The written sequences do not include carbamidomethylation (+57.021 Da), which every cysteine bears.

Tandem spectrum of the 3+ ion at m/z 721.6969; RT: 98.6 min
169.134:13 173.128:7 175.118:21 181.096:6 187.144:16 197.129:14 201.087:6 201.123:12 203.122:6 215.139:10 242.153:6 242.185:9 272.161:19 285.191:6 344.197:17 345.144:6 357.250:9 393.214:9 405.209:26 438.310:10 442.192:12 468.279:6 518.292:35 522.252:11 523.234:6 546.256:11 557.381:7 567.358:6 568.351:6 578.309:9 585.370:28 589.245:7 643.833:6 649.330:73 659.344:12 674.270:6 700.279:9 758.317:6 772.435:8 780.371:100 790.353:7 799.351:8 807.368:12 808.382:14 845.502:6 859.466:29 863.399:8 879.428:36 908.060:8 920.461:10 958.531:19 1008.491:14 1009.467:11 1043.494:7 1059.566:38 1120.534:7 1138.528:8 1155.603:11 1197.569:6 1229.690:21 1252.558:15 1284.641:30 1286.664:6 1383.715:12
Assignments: y1 +R at 175.118; y3 +TE at 405.209; y4 +L at 518.292; y5 +M at 649.330; y6 +M at 780.371; y7 +V at 879.428; y8 +E at 1008.491; y10 +DE at 1252.558; y14^2 at 863.399; b2 +KL at 242.185; b4 +PV at 438.310; b5 +F at 585.370; b10 at 1155.603; b10^2 at 578.309; b11 +E at 1284.641; b12 +V at 1383.715; y17-NH3^2 at 1009.467; b5-H2O at 567.358; b5-NH3 at 568.351; a5 at 557.381; internal PV-CO at 169.134; internal PV at 197.129; internal PVF at 344.197; internal PTQD at 442.192; internal PTQDEE at 700.279
Interpretation: KLPVFPTQDEEVMMLTER (0.99)
Calculated monoisotopic mass: 2162.0752 Da | Precursor error: -2.9 ppm | Intensity explained: 57% | Bonds covered: 11 of 17 | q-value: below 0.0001 | Residues whose order the peaks leave open: K1-L2, P3-V4, P6-Q8, D9-E10, T16-E17
Apparently also in the isolation window: TLGLTVSLIQDAGR, charge 2, m/z 722.40; its peaks: b2 at 215.139; b3 at 272.161; y6 at 659.344; y7 at 772.435; y8 at 859.466; y9 at 958.531; y12 at 1229.690

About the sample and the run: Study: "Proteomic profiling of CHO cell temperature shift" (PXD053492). The sample was obtained from Cricetulus griseus. Conditions of this sample: strain: CHO-K1 (monoclonal antibody producing); material: cells; medium: SFM-II; treatment: temperature shift to 31 °C. For digestion, trypsin was used. The measurements used Orbitrap Eclipse as the mass spectrometer and HCD for fragmentation.